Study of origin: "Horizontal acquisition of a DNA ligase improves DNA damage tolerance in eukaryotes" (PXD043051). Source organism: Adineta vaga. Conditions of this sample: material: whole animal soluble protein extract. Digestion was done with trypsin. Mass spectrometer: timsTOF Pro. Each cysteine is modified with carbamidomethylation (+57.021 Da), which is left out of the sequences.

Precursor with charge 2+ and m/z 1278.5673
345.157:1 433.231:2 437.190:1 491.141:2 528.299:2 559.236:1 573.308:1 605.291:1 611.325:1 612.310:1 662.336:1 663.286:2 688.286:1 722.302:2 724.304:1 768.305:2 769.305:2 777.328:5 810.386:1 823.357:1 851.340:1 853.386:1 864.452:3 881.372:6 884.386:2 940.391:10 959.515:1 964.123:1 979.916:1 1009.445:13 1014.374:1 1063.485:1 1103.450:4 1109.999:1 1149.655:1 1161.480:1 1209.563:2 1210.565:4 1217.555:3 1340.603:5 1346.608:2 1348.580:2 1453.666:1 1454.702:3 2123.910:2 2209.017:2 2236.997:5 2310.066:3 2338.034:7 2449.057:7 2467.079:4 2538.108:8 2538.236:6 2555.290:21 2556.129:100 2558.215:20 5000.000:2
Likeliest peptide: MRDDSYLQSIMLYYNDDLTEA
Assignment confidence: high, 99%
Alternative assignments: none
Calculated mass: 2555.1196 Da
Matched intensity: 59%
Backbone bonds with an ion: 12 of 20
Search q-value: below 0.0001
Observed mass: 2555.120 Da
Peak identities:
433.231 y4+
605.291 b10++
663.286 y6+
768.305 b6+
777.328 y7+
940.391 y8+
1009.445 b8+
1103.450 y9+
1109.999 b18-H2O++
1209.563 b10+
1340.603 b11+
2123.910 b17+
2236.997 b18+
2338.034 b19+
2449.057 b20-H2O+
2467.079 b20+
2556.129 p+